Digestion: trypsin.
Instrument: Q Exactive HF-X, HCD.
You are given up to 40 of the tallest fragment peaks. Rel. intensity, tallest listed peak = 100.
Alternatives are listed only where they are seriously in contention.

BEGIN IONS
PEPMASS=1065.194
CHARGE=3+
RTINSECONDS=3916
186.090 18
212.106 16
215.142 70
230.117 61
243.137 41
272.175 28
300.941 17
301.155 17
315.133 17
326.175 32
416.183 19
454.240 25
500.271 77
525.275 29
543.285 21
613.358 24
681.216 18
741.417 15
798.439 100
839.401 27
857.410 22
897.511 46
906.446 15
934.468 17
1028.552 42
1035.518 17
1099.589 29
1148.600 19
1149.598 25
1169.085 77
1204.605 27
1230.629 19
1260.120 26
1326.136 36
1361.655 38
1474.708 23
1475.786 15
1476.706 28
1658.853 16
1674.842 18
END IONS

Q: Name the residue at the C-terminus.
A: Arginine, symbol R.

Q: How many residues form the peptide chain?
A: The peptide has 28 residues.

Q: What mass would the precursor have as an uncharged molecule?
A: The expression (m/z − 1.00728) × 3 evaluates to 3192.560 Da.

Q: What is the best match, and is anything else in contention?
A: EITQADQAPELWHTVEDMAMVGQLPMPR
P(correct): 99%

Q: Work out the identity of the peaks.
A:
int. GQ 186.09
int. TQ-H2O 212.11
a2 215.14
int. TQ 230.12
b2 243.14
y2 272.18
int. TQA 301.16
int. QAD 315.13
b3-H2O 326.18
int. TQAD 416.18
b4-H2O 454.24
y4 500.27
b5-H2O 525.28
b5 543.29
y5 613.36
y6 741.42
y7 798.44
b8-H2O 839.40
b8 857.41
y8 897.51
y16^2 906.45
y9 1028.55
y10 1099.59
y20^2 1169.09
y21^2 1204.61
y11 1230.63
y22-NH3^2 1260.12
y23^2 1326.14
y24^2 1361.66
y13 1474.71